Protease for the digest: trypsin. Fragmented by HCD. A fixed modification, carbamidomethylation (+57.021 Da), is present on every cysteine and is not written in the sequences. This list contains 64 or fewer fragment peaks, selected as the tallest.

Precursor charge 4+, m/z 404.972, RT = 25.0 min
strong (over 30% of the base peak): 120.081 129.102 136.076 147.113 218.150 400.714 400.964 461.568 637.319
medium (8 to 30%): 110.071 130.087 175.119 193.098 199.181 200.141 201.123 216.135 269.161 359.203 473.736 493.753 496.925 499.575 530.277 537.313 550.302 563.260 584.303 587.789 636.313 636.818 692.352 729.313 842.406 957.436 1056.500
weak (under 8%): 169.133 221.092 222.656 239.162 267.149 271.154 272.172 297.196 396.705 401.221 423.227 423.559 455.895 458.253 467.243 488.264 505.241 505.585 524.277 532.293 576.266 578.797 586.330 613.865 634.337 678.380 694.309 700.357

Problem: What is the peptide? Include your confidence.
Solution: KSKVDLDRLNDDAK (99%)

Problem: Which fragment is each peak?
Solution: 129.102 is y1-H2O, 218.150 is y2, 400.964 is prec-NH3^4+ isotope, 400.714 is prec-NH3^4+, 147.113 is y1, 637.319 is y11^2+, 130.087 is y1-NH3, 496.925 is y13^3+, 530.277 is y9^2+, 587.789 is y10^2+, 216.135 is b2, 200.141 is y2-H2O, 473.736 is y8^2+, 201.123 is y2-NH3, 271.154 is b5-NH3^2+, 634.337 is b11-NH3^2+, 467.243 is b12^3+, 700.357 is b12^2+

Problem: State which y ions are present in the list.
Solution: y1, y2, y8, y9, y10, y11 and y13.

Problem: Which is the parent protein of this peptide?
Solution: Platelet-derived growth factor D (PDGFD, Q9GZP0), residues 255 to 268.

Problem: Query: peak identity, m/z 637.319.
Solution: m/z 637.319 is y11^2+: the last 11 residues (VDLDRLNDDAK), charge 2+.